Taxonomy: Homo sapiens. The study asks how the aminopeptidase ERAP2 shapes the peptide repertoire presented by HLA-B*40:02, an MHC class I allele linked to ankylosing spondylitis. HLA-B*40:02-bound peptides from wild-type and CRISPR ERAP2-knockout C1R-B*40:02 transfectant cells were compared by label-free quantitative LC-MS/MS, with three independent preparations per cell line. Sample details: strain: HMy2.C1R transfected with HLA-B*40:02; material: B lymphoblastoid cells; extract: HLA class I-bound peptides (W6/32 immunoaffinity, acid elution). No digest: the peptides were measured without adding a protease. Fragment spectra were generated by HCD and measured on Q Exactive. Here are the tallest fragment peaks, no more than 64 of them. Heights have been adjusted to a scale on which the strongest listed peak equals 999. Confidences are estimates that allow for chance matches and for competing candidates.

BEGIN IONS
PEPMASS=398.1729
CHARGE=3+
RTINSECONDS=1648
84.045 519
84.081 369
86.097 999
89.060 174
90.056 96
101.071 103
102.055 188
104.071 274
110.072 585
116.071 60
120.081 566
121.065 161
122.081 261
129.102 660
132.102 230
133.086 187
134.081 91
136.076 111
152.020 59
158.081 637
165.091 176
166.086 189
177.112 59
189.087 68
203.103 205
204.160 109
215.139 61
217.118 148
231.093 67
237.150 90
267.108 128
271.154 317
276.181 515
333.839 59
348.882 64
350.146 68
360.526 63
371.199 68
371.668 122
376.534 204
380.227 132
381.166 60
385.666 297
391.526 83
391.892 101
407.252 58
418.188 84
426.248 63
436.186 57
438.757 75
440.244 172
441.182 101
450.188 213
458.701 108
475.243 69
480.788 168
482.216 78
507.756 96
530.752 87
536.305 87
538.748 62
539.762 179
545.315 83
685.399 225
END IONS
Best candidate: HEREM[Oxidation]AEQF - 0.99
Modified residues: oxidation on M5 | Monoisotopic mass: 1191.4979 Da | Explained intensity: 27% | Cleavages seen: 5 of 8 | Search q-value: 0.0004 | Source protein: FAS-associated factor 1 (FAF1, Q9UNN5) | Location: 529-537 | Taxon: Homo sapiens | Neutral mass: 1191.497 Da
Marked peaks: Imm-E-H2O = 84.045 | Imm-Q = 101.071 | Imm-E = 102.055 | Imm-H = 110.072 | Imm-F = 120.081 | y1 = 166.086 | b3-H2O^2 = 203.103 | b2 = 267.108 | b5^2 = 350.146 | b6^2 = 385.666 | b7-H2O^2 = 441.182 | b7^2 = 450.188